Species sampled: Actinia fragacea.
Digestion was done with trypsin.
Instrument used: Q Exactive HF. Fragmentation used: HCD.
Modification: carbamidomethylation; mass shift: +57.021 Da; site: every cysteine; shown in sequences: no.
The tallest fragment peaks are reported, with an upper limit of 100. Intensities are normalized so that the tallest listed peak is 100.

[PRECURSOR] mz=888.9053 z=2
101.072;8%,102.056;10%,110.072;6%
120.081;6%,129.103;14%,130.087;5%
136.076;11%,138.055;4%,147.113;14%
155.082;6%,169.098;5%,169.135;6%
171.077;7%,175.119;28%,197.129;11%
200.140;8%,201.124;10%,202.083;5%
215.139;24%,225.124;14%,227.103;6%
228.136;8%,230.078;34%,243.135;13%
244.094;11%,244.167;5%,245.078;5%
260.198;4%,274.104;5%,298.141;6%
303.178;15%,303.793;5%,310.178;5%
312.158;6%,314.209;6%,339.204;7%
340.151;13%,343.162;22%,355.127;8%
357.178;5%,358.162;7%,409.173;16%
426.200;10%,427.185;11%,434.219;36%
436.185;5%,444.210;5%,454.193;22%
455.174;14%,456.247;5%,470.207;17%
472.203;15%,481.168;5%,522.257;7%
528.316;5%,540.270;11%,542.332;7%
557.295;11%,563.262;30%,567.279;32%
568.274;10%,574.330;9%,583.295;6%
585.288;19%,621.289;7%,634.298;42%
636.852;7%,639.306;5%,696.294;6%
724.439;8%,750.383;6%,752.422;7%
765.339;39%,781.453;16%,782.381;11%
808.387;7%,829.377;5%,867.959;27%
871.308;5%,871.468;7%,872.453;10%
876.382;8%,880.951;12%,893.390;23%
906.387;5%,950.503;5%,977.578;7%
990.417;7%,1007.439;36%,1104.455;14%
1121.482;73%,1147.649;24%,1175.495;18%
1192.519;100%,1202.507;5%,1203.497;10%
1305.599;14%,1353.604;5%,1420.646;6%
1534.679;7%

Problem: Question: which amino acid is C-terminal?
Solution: R = arginine.

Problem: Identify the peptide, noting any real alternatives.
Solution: ELDNLANNQMAEMQR
Chance of being right: 99%

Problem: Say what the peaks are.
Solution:
101.072 → Imm-Q
102.056 → a1
175.119 → y1
200.140 → int NL-CO
202.083 → int DN-CO
215.139 → a2
225.124 → b2-H2O
228.136 → int NL
230.078 → int DN
243.135 → b2
303.178 → y2
340.151 → b3-H2O
343.162 → int LDN
358.162 → b3
434.219 → y3
444.210 → a4
454.193 → b4-H2O
455.174 → b4-NH3
456.247 → int LDNL
472.203 → b4
557.295 → a5
563.262 → y4
567.279 → b5-H2O
585.288 → b5
634.298 → y5
639.306 → b6-NH3
765.339 → y6
893.390 → y7
990.417 → y8-NH3
1007.439 → y8
1104.455 → y9-NH3
1121.482 → y9
1175.495 → y10-NH3
1192.519 → y10
1305.599 → y11
1534.679 → y13

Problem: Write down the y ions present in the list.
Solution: y1, y2, y3, y4, y5, y6, y7, y8, y9, y10, y11 and y13.